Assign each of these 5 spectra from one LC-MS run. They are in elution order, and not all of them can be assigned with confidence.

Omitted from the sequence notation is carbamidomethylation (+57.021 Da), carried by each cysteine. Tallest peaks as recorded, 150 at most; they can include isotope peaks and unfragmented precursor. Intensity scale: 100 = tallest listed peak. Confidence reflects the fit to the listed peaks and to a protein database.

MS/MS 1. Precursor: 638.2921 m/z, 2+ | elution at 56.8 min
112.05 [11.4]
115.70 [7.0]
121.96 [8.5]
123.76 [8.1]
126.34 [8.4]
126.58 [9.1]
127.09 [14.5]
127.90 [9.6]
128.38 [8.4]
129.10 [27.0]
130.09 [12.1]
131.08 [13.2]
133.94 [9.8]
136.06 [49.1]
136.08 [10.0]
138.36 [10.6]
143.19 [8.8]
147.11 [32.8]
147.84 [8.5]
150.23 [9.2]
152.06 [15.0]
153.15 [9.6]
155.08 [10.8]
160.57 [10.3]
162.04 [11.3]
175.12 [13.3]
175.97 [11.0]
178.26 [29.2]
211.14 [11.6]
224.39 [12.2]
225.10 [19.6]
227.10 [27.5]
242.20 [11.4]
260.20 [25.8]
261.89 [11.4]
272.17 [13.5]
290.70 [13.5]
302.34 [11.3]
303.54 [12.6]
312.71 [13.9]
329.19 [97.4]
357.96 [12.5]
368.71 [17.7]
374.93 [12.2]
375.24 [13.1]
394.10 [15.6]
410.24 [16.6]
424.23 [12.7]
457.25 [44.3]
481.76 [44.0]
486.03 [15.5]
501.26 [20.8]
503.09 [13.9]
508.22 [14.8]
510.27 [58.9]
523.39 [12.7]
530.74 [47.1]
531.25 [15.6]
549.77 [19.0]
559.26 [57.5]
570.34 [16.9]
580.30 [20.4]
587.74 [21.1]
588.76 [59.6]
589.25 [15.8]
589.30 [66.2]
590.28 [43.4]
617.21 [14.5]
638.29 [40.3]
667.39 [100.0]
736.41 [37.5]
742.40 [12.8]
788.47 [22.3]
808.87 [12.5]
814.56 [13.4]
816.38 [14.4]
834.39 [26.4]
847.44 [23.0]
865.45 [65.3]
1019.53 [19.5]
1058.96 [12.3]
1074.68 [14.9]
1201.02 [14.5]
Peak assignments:
| m/z | ion |
|---|---|
| 127.09 | internal GP-CO |
| 131.08 | a2 |
| 155.08 | internal GP |
| 175.12 | y1 |
| 211.14 | internal PL |
| 227.10 | internal PE |
| 272.17 | y2 |
| 329.19 | y3 |
| 368.71 | y7-H3PO4^2+ |
| 394.10 | internal PES(ph) |
| 457.25 | y4 |
| 481.76 | y9-H3PO4^2+ |
| 510.27 | y10-H3PO4^2+ |
| 530.74 | y9^2+ |
| 531.25 | y9^2+ 13C |
| 559.26 | y10^2+ |
| 570.34 | y5 |
| 589.30 | p-H3PO4^2+ |
| 638.29 | p^2+ |
| 667.39 | y6 |
| 736.41 | y7-H3PO4 |
| 816.38 | y7-H2O |
| 834.39 | y7 |
| 865.45 | y8-H3PO4 |
| 1019.53 | y10-H3PO4 |
Assignment: ASGPES(ph)PLQGPR
Conf.: secure

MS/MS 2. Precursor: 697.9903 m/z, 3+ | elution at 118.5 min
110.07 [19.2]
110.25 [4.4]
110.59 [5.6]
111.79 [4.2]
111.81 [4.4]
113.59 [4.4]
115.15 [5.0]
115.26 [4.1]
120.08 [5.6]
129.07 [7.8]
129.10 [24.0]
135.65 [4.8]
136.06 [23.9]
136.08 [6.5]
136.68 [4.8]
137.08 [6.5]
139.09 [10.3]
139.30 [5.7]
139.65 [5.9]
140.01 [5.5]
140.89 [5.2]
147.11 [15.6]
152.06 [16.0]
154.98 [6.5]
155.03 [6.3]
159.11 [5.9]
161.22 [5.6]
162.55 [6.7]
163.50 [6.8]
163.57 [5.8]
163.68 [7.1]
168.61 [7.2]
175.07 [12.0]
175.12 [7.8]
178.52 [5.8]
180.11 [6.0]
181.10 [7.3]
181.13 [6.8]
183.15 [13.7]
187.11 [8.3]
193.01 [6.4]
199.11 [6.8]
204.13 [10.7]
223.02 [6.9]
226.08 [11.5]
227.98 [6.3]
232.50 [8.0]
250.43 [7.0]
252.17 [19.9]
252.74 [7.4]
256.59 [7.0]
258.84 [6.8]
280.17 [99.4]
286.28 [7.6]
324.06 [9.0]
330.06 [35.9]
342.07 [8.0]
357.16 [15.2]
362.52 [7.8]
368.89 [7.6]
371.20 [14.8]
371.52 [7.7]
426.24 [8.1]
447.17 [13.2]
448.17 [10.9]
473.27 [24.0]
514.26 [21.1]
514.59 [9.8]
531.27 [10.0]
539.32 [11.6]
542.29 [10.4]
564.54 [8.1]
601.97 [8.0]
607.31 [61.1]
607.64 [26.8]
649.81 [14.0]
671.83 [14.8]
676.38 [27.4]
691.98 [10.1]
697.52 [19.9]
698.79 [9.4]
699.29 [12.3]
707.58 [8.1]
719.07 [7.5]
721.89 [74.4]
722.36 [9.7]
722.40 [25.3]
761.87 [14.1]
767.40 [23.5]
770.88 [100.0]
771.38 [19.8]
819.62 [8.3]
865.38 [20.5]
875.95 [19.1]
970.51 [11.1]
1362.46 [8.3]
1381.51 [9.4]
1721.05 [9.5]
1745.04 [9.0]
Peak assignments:
| m/z | ion |
|---|---|
| 110.07 | Imm-H |
| 129.10 | y1-H2O |
| 147.11 | y1 |
| 175.07 | b2 |
| 187.11 | y2-NH3 |
| 204.13 | y2 |
| 324.06 | b3-H2O |
| 342.07 | b3 |
| 426.24 | internal PTVQ |
| 473.27 | y5 |
| 539.32 | internal PTVQL |
| 542.29 | y6-H3PO4 |
| 671.83 | y12^2+ |
| 676.38 | internal PTVQLH |
| 691.98 | p-H2O^3+ |
| 721.89 | y14-H3PO4^2+ |
| 722.36 | y13^2+ |
| 722.40 | y14-H3PO4^2+ 13C |
| 761.87 | y14-H2O^2+ |
| 767.40 | y8-H3PO4 |
| 770.88 | y14^2+ |
| 771.38 | y14^2+ 13C |
| 865.38 | y8 |
| 875.95 | y16^2+ |
Assignment: SSS(ph)PLPTVQLHPQS(ph)PTAGK
Conf.: probable

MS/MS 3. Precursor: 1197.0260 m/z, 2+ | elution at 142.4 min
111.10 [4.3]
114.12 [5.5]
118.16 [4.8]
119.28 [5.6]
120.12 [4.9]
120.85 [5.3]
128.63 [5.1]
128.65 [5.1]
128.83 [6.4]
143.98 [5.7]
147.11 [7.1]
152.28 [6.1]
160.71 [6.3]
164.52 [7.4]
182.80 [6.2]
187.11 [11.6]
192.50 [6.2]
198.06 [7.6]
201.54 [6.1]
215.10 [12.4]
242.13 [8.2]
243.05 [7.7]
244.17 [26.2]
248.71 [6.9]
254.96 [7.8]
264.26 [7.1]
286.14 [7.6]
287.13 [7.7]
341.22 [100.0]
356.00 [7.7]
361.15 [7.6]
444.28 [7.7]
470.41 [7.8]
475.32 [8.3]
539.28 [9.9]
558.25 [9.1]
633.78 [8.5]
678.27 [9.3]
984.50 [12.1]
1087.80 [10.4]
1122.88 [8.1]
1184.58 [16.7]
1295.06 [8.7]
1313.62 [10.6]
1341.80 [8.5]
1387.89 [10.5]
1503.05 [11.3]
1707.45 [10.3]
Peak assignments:
| m/z | ion |
|---|---|
| 147.11 | y1 |
| 187.11 | a2 |
| 215.10 | b2 |
| 244.17 | y2 |
| 286.14 | b3 |
| 287.13 | internal QSA |
| 341.22 | y3 |
| 984.50 | y9 |
| 1184.58 | y11 |
| 1313.62 | y12 |
Assignment: DVAEGNVS(ph)DLEAEEEVQSAPPK
Conf.: probable

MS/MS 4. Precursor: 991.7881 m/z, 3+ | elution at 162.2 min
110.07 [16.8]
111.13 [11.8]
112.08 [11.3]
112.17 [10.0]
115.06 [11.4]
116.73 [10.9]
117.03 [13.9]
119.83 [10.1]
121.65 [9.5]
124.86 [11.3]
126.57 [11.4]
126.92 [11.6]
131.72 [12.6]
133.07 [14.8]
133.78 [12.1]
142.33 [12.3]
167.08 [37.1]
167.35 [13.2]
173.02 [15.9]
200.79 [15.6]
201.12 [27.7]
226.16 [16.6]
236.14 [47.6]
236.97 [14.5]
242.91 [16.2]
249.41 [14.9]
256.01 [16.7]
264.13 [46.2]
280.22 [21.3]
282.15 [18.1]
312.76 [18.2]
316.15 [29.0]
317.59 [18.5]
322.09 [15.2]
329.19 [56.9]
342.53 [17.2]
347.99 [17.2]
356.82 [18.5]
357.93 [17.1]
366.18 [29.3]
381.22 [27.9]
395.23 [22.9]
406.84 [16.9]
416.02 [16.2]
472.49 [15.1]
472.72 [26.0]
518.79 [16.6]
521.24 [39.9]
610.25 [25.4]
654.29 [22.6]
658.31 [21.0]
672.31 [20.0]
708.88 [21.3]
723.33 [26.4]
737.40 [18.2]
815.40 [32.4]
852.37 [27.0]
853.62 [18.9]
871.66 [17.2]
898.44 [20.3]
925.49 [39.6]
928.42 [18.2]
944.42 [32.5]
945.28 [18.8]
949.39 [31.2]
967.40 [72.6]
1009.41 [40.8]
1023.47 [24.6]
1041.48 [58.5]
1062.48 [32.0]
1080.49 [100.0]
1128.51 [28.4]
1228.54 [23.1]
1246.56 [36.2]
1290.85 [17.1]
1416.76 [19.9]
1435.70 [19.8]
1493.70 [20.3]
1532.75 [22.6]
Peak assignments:
| m/z | ion |
|---|---|
| 110.07 | Imm-H |
| 201.12 | a2 |
| 264.13 | internal SPP-H2O |
| 282.15 | internal SPP |
| 366.18 | b3 |
| 381.22 | y3 |
| 395.23 | internal PPLS |
| 472.72 | y8^2+ |
| 521.24 | y9^2+ |
| 610.25 | b5 |
| 672.31 | b12-H3PO4^2+ |
| 723.33 | b6 |
| 815.40 | y15^2+ |
| 852.37 | b7 |
| 898.44 | y17-H3PO4^2+ |
| 944.42 | y8 |
| 949.39 | b8-H2O |
| 967.40 | b8 |
| 1023.47 | y9-H2O |
| 1041.48 | y9 |
| 1062.48 | b9-H2O |
| 1080.49 | b9 |
| 1128.51 | y10 |
| 1246.56 | b11-H3PO4 |
| 1435.70 | y13 |
| 1532.75 | y14 |
Assignment: EVHDELEDLPS(ph)PPPPLSPPPTTS(ph)PHK
Conf.: favoured
Next best: EVHDELEDLPS(ph)PPPPLSPPPT(ph)TSPHK (outside chance); EVHDELEDLPS(ph)PPPPLSPPPTT(ph)SPHK (outside chance)

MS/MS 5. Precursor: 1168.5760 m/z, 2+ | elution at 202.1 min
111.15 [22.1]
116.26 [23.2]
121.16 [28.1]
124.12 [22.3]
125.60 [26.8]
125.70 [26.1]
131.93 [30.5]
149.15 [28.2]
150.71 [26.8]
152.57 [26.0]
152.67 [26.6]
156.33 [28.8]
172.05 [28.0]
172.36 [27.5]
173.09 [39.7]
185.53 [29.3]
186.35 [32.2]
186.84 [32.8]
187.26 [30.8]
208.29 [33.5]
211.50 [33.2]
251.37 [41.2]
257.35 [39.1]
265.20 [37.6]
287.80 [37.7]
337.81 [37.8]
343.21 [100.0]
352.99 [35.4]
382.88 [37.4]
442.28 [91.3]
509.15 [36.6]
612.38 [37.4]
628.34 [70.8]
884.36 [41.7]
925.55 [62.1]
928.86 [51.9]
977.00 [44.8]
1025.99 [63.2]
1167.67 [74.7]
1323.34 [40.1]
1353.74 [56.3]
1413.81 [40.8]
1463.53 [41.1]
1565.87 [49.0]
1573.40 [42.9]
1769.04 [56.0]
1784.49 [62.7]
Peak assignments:
| m/z | ion |
|---|---|
| 173.09 | b2 |
| 343.21 | y3 |
| 442.28 | y4 |
| 628.34 | y6 |
| 925.55 | y9 |
| 977.00 | y20-H3PO4^2+ |
| 1025.99 | y20^2+ |
| 1353.74 | y13 |
Assignment: TALPTSGS(ph)STGELELLAGEVPAR
Conf.: outside chance
Next best: TALPTS(ph)GSSTGELELLAGEVPAR (outside chance); TALPTSGSS(ph)TGELELLAGEVPAR (outside chance); TALPTSGSST(ph)GELELLAGEVPAR (outside chance)

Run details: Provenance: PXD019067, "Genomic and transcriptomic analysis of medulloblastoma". Source organism: Mus musculus. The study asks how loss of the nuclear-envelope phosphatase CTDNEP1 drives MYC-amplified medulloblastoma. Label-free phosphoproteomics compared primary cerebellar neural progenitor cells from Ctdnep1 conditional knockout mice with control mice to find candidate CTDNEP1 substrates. Recorded for this sample: material: cerebellar neural progenitor cells (primary culture); extract: phosphopeptides. The enzyme used for digestion was trypsin. The experiment used LTQ Orbitrap Elite as its mass spectrometer.